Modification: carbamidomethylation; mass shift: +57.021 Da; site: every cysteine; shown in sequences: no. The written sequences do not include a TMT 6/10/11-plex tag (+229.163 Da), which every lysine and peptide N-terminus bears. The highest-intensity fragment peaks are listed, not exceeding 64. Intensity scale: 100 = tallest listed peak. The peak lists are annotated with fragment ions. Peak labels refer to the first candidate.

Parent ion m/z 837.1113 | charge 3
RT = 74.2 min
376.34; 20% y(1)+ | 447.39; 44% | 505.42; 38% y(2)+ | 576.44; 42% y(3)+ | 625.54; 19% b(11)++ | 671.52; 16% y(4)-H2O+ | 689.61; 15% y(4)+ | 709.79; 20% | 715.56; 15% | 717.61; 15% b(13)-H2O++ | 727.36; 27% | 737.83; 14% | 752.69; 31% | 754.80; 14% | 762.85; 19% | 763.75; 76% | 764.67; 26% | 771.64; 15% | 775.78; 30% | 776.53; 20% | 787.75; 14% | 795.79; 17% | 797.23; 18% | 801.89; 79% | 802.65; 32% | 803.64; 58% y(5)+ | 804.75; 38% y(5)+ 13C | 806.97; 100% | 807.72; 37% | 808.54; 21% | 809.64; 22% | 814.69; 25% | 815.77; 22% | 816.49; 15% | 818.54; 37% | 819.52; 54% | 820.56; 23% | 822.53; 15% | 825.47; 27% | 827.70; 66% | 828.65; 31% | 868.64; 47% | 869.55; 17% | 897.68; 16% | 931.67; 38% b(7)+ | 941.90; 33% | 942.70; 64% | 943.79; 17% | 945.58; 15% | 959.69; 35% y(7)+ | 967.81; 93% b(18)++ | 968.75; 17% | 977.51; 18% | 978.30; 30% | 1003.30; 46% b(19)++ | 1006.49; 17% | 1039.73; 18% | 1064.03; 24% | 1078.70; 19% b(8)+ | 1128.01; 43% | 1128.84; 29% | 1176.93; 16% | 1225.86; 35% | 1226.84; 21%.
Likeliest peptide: NQTTGTVFGGGSDVGVNLAEK
Est. probability: 90%
PTMs: only the fixed ones
Calculated mass: 2508.3226 Da
Mass error: -4.2 ppm
Share of listed intensity explained: 25%
Bond coverage: 9 of 20
Source protein: Phosphate-binding protein (Synpcc7942_2444, Q31KE5)
Position in protein: 316-336
Taxon: Synechococcus elongatus

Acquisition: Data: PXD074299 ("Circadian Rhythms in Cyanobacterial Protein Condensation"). Source species: Synechococcus elongatus PCC 7942 = FACHB-805. Sample conditions: strain: PCC 7942; time: dawn; extract: insoluble pellet fraction. Enzyme used for proteolysis: trypsin. Precursors were fragmented using CID; instrument: Orbitrap Fusion Lumos. Expect fragment mass errors of up to 0.5 m/z.